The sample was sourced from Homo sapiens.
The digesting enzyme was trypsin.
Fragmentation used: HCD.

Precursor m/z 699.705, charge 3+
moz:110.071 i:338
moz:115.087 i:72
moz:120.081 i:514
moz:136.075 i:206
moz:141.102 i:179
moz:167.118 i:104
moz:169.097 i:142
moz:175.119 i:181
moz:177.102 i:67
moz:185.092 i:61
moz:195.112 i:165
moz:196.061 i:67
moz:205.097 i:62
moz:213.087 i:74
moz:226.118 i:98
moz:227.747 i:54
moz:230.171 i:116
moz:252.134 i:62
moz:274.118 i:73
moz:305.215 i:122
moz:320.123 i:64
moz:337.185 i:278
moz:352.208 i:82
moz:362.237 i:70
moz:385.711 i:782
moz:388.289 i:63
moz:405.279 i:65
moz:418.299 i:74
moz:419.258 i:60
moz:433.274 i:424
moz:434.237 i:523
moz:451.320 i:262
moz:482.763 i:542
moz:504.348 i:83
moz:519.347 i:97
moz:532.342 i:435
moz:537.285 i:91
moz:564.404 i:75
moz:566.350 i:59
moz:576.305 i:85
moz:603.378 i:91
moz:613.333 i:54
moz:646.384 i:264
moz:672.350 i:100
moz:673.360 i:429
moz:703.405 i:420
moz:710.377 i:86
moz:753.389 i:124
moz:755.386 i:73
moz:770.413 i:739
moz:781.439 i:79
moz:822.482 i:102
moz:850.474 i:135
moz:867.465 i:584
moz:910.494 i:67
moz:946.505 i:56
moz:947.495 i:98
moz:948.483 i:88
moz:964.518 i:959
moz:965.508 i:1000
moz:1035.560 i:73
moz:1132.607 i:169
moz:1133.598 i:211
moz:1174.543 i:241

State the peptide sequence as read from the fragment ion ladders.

The precursor at m/z 699.705, charge 3+, has a neutral mass of 2096.093 Da.

The y ladder begins at 19.018 (water plus a proton) and is read from the C-terminus:
y1 175.119: +156.101 = R
y? 576.305: +401.186 = a gap, not read here
y? 673.360: +97.055 = P
y? 770.413: +97.053 = P
y? 867.465: +97.052 = P
y? 964.518: +97.053 = P
y? 1035.560: +71.042 = A
y? 1132.607: +97.047 = P
From the end of the y ladder to the whole peptide (MH+): 964.49 = a gap, not read here

b ions, from the N-terminus, starting at a proton (1.007):
b1 362.237: +361.230 = G with the terminal +304.21
b2 433.274: +71.037 = A
b3 532.342: +99.068 = V
b4 646.384: +114.042 = N
b5 703.405: +57.021 = G
b6 850.474: +147.069 = F
b7 965.508: +115.034 = D
b9 1133.598: +168.090 = a gap that could be A + P

The steps fix [+304.2071]-GAVNGFDPAPPPP[gap 401.186]R, where a mass stands for residues that they leave open.

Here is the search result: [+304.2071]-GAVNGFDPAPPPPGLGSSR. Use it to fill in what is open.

401.186: GLGSS, 401.191 by calculation
Its calculated mass is 2096.098 Da, and the precursor gives 2096.093.

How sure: 99%
Labelled peaks: 175.119 (y1); 576.305 (y6); 673.360 (y7); 337.185 (y7++); 770.413 (y8); 385.711 (y8++); 867.465 (y9); 434.237 (y9++); 964.518 (y10); 482.763 (y10++); 1035.560 (y11); 1132.607 (y12); 362.237 (b1); 433.274 (b2); 532.342 (b3); 646.384 (b4); 703.405 (b5); 850.474 (b6); 965.508 (b7); 1133.598 (b9); 753.389 (y8-NH3); 946.505 (y10-H2O); 947.495 (b7-H2O); 948.483 (b7-NH3); 405.279 (a2); 504.348 (a3); 822.482 (a6); 141.102 (int PA-CO); 167.118 (int PP-CO); 169.097 (int PA); 177.102 (int GF-CO); 185.092 (int DP-CO); 195.112 (int PP); 205.097 (int GF); 213.087 (int DP); 252.134 (int PPG); 320.123 (int GFD); 120.081 (imm F); 305.215 (tag ion)